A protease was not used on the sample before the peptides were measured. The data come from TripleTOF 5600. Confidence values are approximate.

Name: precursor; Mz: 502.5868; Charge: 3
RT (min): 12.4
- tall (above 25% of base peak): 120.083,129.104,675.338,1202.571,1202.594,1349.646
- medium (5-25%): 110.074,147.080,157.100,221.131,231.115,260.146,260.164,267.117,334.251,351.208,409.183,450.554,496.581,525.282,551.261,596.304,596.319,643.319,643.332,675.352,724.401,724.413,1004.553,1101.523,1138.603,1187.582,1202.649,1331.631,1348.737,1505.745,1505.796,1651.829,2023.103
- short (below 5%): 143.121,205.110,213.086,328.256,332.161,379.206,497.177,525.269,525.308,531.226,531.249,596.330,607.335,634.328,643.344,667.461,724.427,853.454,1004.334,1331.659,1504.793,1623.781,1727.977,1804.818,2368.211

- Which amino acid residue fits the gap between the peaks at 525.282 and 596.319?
  Subtraction gives 71.037, which matches the residue mass of alanine (A) (71.037).

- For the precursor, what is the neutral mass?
  It is 1504.739 Da, since (m/z − 1.00728) × 3 gives that value.

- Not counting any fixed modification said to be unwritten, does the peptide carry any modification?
  Yes, list oxidation on M6.

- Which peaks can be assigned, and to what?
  [(147.080, "y1 +Q"), (260.164, "y2 +L"), (525.282, "y5 +GAH"), (596.319, "y6 +A"), (724.413, "y7 +K"), (853.454, "y8 +E"), (1101.523, "y10 +TM[+15.9949]"), (551.261, "y10++"), (1202.594, "y11 +T"), (1349.646, "y12 +F"), (675.338, "y12++"), (450.554, "y12+++"), (157.100, "b2 +GV"), (379.206, "y3-H2O"), (1138.603, "y11-CH4SO"), (1331.631, "y12-H2O"), (643.332, "y12-CH4SO++"), (129.104, "a2"), (496.581, "prec-H2O+++"), (1505.745, "prec"), (110.074, "immonium H"), (120.083, "immonium F")]

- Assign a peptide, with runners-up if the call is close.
  GVFTTM[+15.9949]EKAGAHLQ, probability 99%